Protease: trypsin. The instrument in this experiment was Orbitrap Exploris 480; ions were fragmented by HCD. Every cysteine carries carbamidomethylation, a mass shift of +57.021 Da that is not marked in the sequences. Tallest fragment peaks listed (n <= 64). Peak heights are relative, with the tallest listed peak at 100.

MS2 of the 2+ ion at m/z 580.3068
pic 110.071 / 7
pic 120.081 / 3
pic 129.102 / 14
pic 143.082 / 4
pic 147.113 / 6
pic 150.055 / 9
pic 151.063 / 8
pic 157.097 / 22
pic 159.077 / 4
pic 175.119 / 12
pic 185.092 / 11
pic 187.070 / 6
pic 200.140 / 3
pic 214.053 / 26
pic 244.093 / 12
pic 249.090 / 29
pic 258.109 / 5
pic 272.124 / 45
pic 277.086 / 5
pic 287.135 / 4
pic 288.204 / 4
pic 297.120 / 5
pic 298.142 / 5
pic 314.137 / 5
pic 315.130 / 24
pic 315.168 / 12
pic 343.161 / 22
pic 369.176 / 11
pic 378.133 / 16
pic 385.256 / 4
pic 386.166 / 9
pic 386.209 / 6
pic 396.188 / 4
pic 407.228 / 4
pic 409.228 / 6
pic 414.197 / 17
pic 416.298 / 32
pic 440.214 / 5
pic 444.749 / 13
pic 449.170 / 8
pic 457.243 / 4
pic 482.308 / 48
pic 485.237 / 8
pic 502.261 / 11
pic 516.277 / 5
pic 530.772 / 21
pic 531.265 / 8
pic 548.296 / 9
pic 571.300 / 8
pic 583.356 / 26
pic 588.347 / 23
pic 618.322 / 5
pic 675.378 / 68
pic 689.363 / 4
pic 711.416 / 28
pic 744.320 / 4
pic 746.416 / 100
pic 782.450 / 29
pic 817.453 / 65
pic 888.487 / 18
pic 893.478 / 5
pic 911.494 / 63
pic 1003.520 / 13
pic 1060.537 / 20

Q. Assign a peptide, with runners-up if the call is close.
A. VGDAAASGDLRK, 99%

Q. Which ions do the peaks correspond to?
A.
129.102	a2
143.082	internal AA
147.113	y1
157.097	b2
159.077	internal AS
187.070	internal DA
244.093	internal GDA
258.109	internal DAA
272.124	b3
287.135	internal AASG
315.130	internal GDAA
315.168	a4
343.161	b4
396.188	b5-H2O
409.228	y8++
414.197	b5
416.298	y3
444.749	y9++
457.243	a6
485.237	b6
502.261	y10++
530.772	y11++
571.300	prec-H2O++
588.347	y5
675.378	y6
744.320	b9
746.416	y7
817.453	y8
888.487	y9
1003.520	y10
1060.537	y11